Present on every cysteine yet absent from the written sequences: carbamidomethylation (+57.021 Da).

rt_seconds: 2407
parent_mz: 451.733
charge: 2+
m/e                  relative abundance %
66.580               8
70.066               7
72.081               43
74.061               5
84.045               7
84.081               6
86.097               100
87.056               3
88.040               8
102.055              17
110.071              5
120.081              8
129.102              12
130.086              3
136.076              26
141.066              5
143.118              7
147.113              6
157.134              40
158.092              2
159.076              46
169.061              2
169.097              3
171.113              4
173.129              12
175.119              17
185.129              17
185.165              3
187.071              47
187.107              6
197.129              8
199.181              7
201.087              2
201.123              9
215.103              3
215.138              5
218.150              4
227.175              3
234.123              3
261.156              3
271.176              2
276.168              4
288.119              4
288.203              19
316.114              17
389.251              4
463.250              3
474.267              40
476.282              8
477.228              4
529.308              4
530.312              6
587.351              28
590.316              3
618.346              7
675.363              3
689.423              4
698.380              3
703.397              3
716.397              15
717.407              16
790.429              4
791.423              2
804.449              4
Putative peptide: DAEIGELR
Confidence: almost certain, 98%
Modified residues: none | Formula: C37H63N11O15 | Bond coverage: 5 of 7 | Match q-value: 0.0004 | Precursor neutral mass: 901.451 Da | Residues the ladder does not order: D1-A2, G5-E6
Labelled peaks: 84.05 E-H2O immonium; 86.10 L/I immonium; 88.04 a1; 102.06 E immonium; 143.12 internal-IG-CO; 158.09 y1-NH3; 159.08 a2; 169.06 b2-H2O; 171.11 internal-IG; 175.12 y1; 187.07 b2; 201.09 internal-AE; 271.18 y2-NH3; 288.12 a3; 288.20 y2; 316.11 b3; 474.27 y4; 587.35 y5; 698.38 y6-H2O; 716.40 y6

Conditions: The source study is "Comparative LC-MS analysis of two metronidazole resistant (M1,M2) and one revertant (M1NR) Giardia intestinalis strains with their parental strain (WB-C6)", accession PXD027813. Sample: Giardia lamblia ATCC 50803. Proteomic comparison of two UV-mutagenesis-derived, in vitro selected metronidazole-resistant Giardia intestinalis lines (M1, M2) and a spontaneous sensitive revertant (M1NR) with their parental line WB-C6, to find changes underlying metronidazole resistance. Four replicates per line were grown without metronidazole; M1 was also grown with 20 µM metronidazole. Trophozoites grown to 80% confluence in TYI-S-33, PBS-washed pellets lysed in octyl glucopyranoside/6 M urea, reduced, alkylated, on-filter trypsin digest; label-free 150 min C18 reversed-phase gradient on Q Exactive Plus Orbitrap. Recorded for this sample: material: trophozoite cells; medium: TYI-S-33; strain: WB-C6; genotype: parental, metronidazole sensitive. The enzyme used for digestion was trypsin. The mass spectrometer used was Q Exactive Plus, with HCD as the fragmentation method.